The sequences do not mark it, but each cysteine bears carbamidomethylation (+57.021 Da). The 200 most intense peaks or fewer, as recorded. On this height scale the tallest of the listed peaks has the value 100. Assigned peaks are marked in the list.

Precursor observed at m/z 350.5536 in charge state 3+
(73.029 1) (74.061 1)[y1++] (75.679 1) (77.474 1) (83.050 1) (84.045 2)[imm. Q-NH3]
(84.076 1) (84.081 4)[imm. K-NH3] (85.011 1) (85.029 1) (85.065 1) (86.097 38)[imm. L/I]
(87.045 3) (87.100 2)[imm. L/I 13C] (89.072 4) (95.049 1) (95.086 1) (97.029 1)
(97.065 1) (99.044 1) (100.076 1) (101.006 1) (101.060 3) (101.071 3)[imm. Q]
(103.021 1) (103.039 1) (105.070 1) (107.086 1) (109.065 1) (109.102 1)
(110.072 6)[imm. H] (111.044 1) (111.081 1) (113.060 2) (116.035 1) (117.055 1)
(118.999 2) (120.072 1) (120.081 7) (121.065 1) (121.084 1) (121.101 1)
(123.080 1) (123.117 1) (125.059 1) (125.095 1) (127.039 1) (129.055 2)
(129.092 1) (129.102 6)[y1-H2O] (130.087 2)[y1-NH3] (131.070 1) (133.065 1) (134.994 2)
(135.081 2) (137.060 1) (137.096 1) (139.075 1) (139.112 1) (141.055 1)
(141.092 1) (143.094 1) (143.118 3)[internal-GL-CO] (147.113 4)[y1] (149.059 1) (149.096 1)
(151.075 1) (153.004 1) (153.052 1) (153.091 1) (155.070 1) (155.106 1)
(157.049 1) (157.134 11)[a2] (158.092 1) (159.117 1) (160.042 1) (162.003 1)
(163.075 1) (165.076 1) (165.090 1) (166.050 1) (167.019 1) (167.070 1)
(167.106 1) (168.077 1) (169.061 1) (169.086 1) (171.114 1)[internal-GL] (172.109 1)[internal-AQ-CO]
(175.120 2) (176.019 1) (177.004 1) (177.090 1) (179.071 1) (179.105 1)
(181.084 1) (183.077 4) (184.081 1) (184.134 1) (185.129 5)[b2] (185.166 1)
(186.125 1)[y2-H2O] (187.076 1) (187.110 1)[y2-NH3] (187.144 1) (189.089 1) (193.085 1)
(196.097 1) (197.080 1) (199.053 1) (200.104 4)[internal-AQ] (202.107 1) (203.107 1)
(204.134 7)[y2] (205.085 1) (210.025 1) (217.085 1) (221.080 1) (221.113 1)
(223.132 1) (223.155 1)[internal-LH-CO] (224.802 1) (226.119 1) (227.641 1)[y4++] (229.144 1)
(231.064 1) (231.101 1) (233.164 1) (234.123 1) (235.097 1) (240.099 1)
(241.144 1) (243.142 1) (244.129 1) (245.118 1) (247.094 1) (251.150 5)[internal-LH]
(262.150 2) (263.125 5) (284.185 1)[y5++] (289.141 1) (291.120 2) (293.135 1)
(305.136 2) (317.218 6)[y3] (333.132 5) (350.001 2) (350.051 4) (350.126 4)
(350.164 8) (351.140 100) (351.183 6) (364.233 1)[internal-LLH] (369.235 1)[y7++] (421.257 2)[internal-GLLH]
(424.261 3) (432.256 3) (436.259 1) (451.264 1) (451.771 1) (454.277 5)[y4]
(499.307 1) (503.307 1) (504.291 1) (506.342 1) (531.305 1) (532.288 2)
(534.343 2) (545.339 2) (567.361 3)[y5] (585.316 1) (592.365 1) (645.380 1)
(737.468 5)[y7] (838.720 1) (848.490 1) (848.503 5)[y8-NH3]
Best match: LAQGLLHLGK [99%]
Mods: none; Precursor error: -0.3 ppm; Bond coverage: 7 of 9; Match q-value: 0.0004; Protein match: 26S proteasome regulatory subunit RPN1 (RPN1, P38764); Position in protein: 850-859; Taxon: Saccharomyces cerevisiae; Neutral mass: 1048.639 Da; Residues the ladder does not order: L1-A2, G4-L5

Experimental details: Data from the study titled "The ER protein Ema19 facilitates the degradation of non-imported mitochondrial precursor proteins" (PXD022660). Species listed for the study: Chlamydomonas reinhardtii and Saccharomyces cerevisiae. Sample conditions: material: cell lysate; medium: full medium with 2% glucose; extract: GFP-Trap co-immunoprecipitation, on-bead tryptic digest. Enzyme used for proteolysis: trypsin. For these measurements the instrument was Q Exactive HF. Note that fragments of known charge are reported as if singly charged.